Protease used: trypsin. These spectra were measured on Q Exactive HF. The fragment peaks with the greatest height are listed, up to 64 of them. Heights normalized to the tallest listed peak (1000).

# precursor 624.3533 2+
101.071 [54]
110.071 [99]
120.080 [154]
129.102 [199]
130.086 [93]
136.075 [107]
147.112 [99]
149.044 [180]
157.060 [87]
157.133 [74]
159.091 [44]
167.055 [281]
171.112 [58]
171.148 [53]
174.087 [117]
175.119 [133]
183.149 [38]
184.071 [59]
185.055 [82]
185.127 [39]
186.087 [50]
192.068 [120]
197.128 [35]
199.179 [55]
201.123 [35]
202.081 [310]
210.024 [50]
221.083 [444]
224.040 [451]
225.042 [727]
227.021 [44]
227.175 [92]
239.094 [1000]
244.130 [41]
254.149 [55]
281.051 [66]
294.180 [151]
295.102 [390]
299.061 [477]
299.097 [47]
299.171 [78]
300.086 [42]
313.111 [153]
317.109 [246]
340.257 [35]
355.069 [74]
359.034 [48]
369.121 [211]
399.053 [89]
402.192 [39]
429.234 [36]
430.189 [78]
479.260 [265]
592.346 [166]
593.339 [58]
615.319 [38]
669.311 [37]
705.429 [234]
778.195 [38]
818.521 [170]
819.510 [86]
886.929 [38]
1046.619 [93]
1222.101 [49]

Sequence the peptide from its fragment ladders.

The 2+ precursor ion, m/z 624.3533, has neutral mass 1246.692 Da.

With water plus a proton (19.018) as the starting point, the y ladder from the C-terminus reads:
y1 147.112: +128.094 = K
y2 294.180: +147.068 = F
y4 479.260: +185.080 = perhaps A + N, or G + Q (order unknown)
y5 592.346: +113.086 = L/I
y6 705.429: +113.083 = L/I
y ion 1046.619: +341.190 = residues not identified by this step
Subtracting the last y ion from MH+: 201.08 = perhaps N + S (order unknown)

The b series goes from the N-terminus, and its starting value is a proton (1.007):
b2 202.081: +201.074 = perhaps N + S (order unknown)
b3 317.109: +115.028 = D
b4 430.189: +113.080 = L/I

Given the precursor mass, the b ion at 430.189 and the y ion at 705.429 break bonds that are 113.09 apart: L/I

So far the sequence reads <201.074>DLLLL<185.080>FK, with masses in place of the unread parts. I and L are not distinguished.

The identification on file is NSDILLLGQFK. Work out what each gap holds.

- NS: calculated 201.075, observed 201.074
- GQ: calculated 185.080, observed 185.080
Whole peptide: calculated 1246.692 Da, measured 1246.692.

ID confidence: firm, 99%
Labelled peaks: {"Imm-Q": 101.071, "Imm-F": 120.080, "y1-H2O": 129.102, "y1-NH3": 130.086, "y1": 147.112, "a2": 174.087, "b2-H2O": 184.071, "b2-NH3": 185.055, "b2": 202.081, "y2": 294.180, "b3-H2O": 299.097, "internal-LGQ": 299.171, "b3-NH3": 300.086, "b3": 317.109, "internal-ILL": 340.257, "internal-SDIL": 429.234, "b4": 430.189, "y4": 479.260, "y5": 592.346, "y6": 705.429, "y9": 1046.619}